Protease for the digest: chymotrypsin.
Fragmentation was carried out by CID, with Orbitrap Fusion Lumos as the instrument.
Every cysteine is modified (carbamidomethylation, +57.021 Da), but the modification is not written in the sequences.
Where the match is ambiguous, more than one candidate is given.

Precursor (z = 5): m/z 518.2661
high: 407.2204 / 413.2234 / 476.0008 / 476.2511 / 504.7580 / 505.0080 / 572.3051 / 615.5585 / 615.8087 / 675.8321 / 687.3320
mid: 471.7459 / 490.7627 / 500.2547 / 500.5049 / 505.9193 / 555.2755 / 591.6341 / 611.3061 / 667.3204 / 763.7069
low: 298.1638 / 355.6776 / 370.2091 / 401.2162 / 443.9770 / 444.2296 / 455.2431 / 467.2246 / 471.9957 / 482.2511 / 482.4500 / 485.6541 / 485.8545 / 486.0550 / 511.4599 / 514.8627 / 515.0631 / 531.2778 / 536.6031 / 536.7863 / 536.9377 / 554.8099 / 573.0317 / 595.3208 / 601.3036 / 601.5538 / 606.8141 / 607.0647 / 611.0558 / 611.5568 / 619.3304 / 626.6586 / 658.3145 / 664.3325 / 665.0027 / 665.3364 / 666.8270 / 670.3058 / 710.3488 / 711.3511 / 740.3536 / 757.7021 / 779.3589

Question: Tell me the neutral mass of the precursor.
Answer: Computed: 2586.294 Da. Method: (m/z − 1.00728) × 5.

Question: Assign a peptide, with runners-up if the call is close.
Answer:
1) KGLSADDKKEYDEKAAKDKERY (confident, 99%)

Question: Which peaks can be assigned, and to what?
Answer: 298.1638 y4++, 355.6776 y5++, 370.2091 y9+++, 413.2234 y10+++, 455.2431 y7++, 467.2246 y3, 482.2511 y8-NH3++, 490.7627 y8++, 505.9193 y12+++, 514.8627 parent-NH3^5, 515.0631 parent-NH3^5 M+1, 536.6031 b14+++, 536.7863 b10++, 536.9377 b14+++ M+1, 554.8099 y9++, 555.2755 b6-NH3, 572.3051 b6, 591.6341 y14+++, 595.3208 y4, 619.3304 y10++, 626.6586 b17+++, 665.0027 b18+++, 665.3364 b18+++ M+1, 666.8270 b12-H2O++, 667.3204 b12-NH3++, 670.3058 b7-NH3, 675.8321 b12++, 687.3320 b7, 710.3488 y5, 740.3536 b13++, 763.7069 y19+++

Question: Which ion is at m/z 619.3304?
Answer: m/z 619.3304: y10++, the last 10 residues (EKAAKDKERY), charge 2+.

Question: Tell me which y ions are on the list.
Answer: y3, y4, y5, y7, y8, y9, y10, y12, y14 and y19.